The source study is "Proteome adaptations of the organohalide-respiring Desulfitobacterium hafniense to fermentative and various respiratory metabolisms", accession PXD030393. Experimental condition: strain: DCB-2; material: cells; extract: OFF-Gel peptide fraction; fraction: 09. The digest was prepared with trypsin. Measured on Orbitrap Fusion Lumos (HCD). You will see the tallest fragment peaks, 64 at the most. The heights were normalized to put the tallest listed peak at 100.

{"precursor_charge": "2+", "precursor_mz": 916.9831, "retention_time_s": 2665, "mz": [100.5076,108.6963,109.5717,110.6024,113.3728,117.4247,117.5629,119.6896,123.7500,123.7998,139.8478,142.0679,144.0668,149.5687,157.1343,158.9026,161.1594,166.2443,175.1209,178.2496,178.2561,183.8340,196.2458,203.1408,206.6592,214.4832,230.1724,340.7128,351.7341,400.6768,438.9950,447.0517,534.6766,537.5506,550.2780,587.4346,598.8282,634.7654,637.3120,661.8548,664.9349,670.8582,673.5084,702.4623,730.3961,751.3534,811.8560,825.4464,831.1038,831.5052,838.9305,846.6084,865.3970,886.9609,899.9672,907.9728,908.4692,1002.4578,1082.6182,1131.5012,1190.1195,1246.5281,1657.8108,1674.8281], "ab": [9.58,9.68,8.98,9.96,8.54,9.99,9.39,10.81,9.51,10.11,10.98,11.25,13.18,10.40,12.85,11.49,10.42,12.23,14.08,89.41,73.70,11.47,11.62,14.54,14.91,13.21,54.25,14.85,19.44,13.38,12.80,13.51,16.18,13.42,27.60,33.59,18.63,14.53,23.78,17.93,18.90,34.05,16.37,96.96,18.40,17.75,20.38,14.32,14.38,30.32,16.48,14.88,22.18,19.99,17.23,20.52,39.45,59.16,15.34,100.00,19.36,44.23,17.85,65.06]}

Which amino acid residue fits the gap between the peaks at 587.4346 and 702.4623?
The residue matching the gap of 115.0277 is aspartate (D), residue mass 115.0269.

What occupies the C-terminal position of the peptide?
R = arginine.

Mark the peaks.
175.1209 is y1, 550.2780 is y6, 637.3120 is y7, 751.3534 is y8, 865.3970 is y9, 1002.4578 is y10, 1131.5012 is y11, 1246.5281 is y12, 587.4346 is b1, 702.4623 is b2, 831.5052 is b3, 1082.6182 is b5, 598.8282 is b6 2+, 670.8582 is b8 2+, 661.8548 is b8-H2O 2+, 907.9728 is p-H2O 2+, 908.4692 is p-NH3 2+, 230.1724 is intact tag

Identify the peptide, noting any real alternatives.
1) [TMT6plex]-K[TMT6plex]DEHNNSGFGGGR [0.99]

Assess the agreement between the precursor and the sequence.
The theoretical value, m/z 916.9738, yields a relative error of +10.1 ppm.